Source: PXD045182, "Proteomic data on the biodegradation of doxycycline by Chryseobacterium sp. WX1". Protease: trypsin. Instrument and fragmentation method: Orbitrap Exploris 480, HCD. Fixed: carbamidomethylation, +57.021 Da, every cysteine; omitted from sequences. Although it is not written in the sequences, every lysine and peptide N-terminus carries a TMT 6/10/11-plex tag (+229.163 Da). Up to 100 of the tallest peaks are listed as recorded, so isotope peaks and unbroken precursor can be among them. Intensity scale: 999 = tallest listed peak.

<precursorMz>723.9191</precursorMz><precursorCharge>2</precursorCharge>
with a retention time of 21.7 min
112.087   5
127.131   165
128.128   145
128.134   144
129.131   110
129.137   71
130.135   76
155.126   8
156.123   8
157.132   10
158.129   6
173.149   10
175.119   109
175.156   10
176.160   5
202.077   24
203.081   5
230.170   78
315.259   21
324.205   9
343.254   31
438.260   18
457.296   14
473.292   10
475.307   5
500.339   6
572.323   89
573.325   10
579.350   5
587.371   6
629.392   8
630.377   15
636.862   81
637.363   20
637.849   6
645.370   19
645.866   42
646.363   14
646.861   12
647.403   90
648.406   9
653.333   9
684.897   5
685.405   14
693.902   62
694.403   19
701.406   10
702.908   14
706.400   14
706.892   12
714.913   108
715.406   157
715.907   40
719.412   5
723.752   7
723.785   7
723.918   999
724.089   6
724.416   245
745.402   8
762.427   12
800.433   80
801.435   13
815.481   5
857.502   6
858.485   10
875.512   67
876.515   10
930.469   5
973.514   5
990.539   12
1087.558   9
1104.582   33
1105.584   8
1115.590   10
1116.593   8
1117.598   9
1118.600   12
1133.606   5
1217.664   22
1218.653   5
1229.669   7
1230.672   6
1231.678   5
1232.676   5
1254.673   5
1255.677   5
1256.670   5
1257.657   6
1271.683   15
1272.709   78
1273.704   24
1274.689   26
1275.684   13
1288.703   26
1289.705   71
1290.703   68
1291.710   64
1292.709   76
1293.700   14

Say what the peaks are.
  175.119 y1
  647.403 y3
  762.427 y4
  875.512 y5
  438.260 y5++
  990.539 y6
  1104.582 y7
  343.254 b1
  457.296 b2
  572.323 b3
  685.405 b4
  800.433 b5
  579.350 b6++
  1272.709 b7
  636.862 b7++
  629.392 y3-H2O
  630.377 y3-NH3
  745.402 y4-NH3
  857.502 y5-H2O
  858.485 y5-NH3
  973.514 y6-NH3
  1087.558 y7-NH3
  315.259 a1
  714.913 precursor-H2O++
  715.406 precursor-NH3++
  723.918 precursor++
  473.292 DK internal
  701.406 DIDK internal
  112.087 immonium R-NH3
  230.170 tag ion
  127.131 reporter ion
  128.128 reporter ion
  128.134 reporter ion
  129.131 reporter ion
  129.137 reporter ion
  130.135 reporter ion
  573.325 b3 M+1
  637.363 b7++ M+1
  648.406 y3 M+1
  715.907 precursor-NH3++ M+1
  724.416 precursor++ M+1
  801.435 b5 M+1
  876.515 y5 M+1
  1105.584 y7 M+1
  1273.704 b7 M+1

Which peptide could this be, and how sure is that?
LNDIDKDR
Confidence: near certain, 99%

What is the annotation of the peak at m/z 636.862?
The ion b7++ gives the peak at m/z 636.862; it corresponds to the first 7 residues (LNDIDKD), charge 2+.

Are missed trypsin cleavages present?
1 missed, following K6.